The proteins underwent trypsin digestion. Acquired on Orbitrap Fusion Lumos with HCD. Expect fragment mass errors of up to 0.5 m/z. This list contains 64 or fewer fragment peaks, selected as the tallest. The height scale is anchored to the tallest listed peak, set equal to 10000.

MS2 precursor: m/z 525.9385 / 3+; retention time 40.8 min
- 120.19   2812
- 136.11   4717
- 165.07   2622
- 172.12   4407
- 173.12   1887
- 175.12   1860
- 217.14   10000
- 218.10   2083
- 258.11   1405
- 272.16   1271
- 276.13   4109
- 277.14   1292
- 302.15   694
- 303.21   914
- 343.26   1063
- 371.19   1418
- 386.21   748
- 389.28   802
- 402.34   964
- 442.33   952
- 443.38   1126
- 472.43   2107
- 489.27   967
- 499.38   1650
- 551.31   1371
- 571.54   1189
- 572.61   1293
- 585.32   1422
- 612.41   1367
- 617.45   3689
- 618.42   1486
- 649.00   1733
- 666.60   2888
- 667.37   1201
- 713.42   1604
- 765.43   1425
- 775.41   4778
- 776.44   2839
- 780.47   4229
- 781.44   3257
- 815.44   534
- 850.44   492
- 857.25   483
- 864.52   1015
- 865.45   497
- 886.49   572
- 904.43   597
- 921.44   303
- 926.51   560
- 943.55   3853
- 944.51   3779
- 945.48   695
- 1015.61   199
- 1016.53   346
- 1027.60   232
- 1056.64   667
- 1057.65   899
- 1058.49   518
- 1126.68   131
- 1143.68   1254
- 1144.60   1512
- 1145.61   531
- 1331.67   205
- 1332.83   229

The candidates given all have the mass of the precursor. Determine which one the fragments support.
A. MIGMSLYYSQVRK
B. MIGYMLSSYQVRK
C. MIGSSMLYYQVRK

A = MIGMSLYYSQVRK. Number of matched b and y ions: 12 for A, 6 for B and 6 for C.

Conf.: 99%
Labelled peaks:
mz,ion
303.21,y(2)
402.34,y(3)
617.45,y(5)
780.47,y(6)
943.55,y(7)
472.43,y(7)^2+
1056.64,y(8)
1143.68,y(9)
572.61,y(9)^2+
1331.67,y(11)
666.60,y(11)^2+
302.15,b(3)
926.51,y(7)-NH3
217.14,a(2)
136.11,immonium Y
618.42,y(5) isotope